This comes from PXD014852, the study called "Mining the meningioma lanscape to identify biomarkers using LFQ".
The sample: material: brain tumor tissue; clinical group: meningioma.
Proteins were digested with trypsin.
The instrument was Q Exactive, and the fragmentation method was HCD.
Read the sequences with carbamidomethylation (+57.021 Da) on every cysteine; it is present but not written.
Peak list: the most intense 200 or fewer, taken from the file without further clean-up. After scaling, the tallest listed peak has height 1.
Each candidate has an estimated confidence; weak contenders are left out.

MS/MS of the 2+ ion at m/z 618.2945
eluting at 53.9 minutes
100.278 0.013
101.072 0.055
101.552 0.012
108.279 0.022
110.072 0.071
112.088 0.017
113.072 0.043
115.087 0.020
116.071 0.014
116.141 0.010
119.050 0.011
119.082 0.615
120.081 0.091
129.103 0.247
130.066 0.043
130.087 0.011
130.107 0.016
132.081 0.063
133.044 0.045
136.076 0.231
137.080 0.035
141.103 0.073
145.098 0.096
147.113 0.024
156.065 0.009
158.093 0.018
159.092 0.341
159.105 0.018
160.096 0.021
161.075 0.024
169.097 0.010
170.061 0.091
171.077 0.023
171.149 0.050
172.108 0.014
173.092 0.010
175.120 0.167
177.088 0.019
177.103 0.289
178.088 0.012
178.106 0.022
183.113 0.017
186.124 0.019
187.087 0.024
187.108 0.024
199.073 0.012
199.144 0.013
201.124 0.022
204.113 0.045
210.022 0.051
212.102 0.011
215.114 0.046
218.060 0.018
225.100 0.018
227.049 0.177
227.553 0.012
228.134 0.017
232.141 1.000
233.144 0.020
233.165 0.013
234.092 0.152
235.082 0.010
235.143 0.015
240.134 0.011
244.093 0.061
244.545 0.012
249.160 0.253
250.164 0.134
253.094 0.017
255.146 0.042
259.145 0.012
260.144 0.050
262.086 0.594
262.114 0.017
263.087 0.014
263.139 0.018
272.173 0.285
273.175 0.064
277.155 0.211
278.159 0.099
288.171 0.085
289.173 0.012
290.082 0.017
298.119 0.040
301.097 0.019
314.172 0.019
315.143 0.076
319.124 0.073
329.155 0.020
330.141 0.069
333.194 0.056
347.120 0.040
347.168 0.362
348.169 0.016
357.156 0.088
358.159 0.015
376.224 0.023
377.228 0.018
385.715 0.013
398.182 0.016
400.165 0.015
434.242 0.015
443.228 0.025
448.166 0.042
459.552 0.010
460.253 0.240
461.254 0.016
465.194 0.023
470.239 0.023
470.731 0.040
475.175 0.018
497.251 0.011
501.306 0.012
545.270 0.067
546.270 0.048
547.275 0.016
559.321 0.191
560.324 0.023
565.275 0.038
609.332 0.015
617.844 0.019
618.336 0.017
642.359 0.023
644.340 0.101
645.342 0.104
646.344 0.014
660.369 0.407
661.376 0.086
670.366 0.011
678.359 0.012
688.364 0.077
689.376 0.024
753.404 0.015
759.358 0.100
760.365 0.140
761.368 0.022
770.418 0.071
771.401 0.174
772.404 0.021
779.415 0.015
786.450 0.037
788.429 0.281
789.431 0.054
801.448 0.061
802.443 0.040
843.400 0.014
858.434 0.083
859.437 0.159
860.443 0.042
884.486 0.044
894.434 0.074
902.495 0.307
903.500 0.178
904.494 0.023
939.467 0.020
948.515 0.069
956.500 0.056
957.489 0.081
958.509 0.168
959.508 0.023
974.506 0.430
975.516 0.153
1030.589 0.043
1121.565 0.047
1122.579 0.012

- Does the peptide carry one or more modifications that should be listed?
  Negative.

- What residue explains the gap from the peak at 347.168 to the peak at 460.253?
  Gap 113.085: leucine or isoleucine (L/I), residue mass 113.084.

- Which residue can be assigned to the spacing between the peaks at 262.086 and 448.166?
  With a residue mass of 186.079, tryptophan (W) matches the gap of 186.080.

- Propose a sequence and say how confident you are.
  TCWQTVIDGR (99%)

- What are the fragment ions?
  175.120 -> y1, 232.141 -> y2, 347.168 -> y3, 460.253 -> y4, 559.321 -> y5, 660.369 -> y6, 788.429 -> y7, 974.506 -> y8, 262.086 -> b2, 448.166 -> b3, 158.093 -> y1-NH3, 215.114 -> y2-NH3, 329.155 -> y3-H2O, 330.141 -> y3-NH3, 443.228 -> y4-NH3, 642.359 -> y6-H2O, 770.418 -> y7-H2O, 771.401 -> y7-NH3, 385.715 -> y7-H2O++, 956.500 -> y8-H2O, 957.489 -> y8-NH3, 234.092 -> a2, 183.113 -> int TV-H2O, 201.124 -> int TV, 319.124 -> int CW-CO, 347.120 -> int CW, 475.175 -> int CWQ, 101.072 -> Q immonium, 112.088 -> R-NH3 immonium, 133.044 -> C(cam) immonium, 159.092 -> W immonium, 160.096 -> W immonium isotope, 233.144 -> y2 isotope, 263.087 -> b2 isotope, 348.169 -> y3 isotope, 461.254 -> y4 isotope, 560.324 -> y5 isotope, 661.376 -> y6 isotope, 772.404 -> y7-NH3 isotope, 789.431 -> y7 isotope, 975.516 -> y8 isotope

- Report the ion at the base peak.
  The signal at m/z 232.141 corresponds to y2, namely the last 2 residues (GR), charge 1+.